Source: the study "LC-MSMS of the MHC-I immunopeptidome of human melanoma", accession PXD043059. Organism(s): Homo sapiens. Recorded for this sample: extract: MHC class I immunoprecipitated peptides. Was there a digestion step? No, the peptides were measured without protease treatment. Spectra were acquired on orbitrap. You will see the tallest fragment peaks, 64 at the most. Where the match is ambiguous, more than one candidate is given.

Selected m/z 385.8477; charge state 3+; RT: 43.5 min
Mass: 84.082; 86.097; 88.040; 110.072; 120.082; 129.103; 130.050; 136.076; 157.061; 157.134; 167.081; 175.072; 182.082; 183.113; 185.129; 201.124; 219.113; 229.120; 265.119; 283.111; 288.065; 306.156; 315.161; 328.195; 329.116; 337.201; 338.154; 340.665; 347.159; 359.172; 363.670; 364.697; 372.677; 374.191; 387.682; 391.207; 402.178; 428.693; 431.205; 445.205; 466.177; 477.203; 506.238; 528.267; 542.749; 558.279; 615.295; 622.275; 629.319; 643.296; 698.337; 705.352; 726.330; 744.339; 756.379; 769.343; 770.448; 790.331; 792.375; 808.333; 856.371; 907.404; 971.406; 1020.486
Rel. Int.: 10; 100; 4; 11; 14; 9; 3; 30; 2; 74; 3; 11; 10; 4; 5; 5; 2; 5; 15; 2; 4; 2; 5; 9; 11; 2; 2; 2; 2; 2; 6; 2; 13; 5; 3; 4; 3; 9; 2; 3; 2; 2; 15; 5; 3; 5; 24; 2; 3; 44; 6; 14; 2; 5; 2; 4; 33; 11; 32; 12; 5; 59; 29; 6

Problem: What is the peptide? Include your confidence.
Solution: AIDSFRHM[+15.9949]Y (confident, 99%)

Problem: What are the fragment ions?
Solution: 86.097: immonium L/I, 88.040: immonium D, 110.072: immonium H, 120.082: immonium F, 136.076: immonium Y, 157.134: a2, 182.082: y1, 185.129: b2, 201.124: internal ID-CO, 229.120: internal ID, 265.119: y2-CH4SO, 329.116: y2, 391.207: internal SFR, 402.178: y3-CH4SO, 428.693: y6^2+, 466.177: y3, 477.203: y7-H2O^2+, 506.238: internal DSFR, 528.267: internal SFRH, 542.749: y8^2+, 558.279: y4-CH4SO, 622.275: y4, 705.352: y5-CH4SO, 769.343: y5, 792.375: y6-CH4SO, 856.371: y6, 907.404: y7-CH4SO, 971.406: y7, 1020.486: y8-CH4SO

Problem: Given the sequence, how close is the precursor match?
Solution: The theoretical m/z is 385.8466, which gives an error of +2.9 ppm.

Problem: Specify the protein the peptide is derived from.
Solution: Endoplasmic reticulum resident protein 44 (ERP44, Q9BS26), residues 322 to 330.

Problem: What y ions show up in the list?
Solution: y1, y2, y3, y4, y5, y6, y7 and y8.

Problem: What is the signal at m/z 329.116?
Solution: The ion y2 gives the peak at m/z 329.116; it corresponds to the last 2 residues (MY), charge 1+.